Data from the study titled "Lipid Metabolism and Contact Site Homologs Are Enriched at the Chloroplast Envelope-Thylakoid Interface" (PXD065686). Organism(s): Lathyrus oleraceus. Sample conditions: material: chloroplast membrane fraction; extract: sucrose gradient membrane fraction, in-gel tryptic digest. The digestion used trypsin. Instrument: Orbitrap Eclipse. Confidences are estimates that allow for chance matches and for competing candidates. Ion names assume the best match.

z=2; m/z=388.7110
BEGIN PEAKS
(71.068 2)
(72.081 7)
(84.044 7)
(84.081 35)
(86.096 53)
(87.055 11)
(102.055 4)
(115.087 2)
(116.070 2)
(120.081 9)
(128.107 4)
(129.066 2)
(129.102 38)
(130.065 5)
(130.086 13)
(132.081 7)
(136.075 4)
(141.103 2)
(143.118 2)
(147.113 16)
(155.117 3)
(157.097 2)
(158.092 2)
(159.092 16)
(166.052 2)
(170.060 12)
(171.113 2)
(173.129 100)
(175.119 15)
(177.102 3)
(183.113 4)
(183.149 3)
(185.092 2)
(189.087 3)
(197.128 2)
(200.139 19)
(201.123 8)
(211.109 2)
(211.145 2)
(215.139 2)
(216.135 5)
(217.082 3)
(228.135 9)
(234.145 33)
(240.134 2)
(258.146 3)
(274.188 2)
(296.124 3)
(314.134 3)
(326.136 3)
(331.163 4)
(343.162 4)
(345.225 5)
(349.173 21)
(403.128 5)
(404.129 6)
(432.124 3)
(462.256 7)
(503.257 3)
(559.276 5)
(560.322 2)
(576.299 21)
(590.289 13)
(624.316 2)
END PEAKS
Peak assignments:
- 147.113: y1 +K
- 234.145: y2 +S
- 349.173: y3 +D
- 462.256: y4 +I
- 576.299: y5 +N
- 201.123: b2 +SL
- 129.102: y1-H2O
- 130.086: y1-NH3
- 216.135: y2-H2O
- 331.163: y3-H2O
- 559.276: y5-NH3
- 183.113: b2-H2O
- 173.129: a2
- 200.139: internal-LN-CO
- 228.135: internal-LN
- 343.162: internal-NID
- 84.081: imm K-NH3
- 86.096: imm L/I
- 87.055: imm N
Peptide: SLNIDSK
Posterior probability: 0.99
Formula: C32H57N9O13 | Theoretical neutral mass: 775.4076 Da | Precursor mass error: -0.2 ppm | Share of listed intensity explained: 68% | Bond coverage: 5 of 6 | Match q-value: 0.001 | Precursor neutral mass: 775.407 Da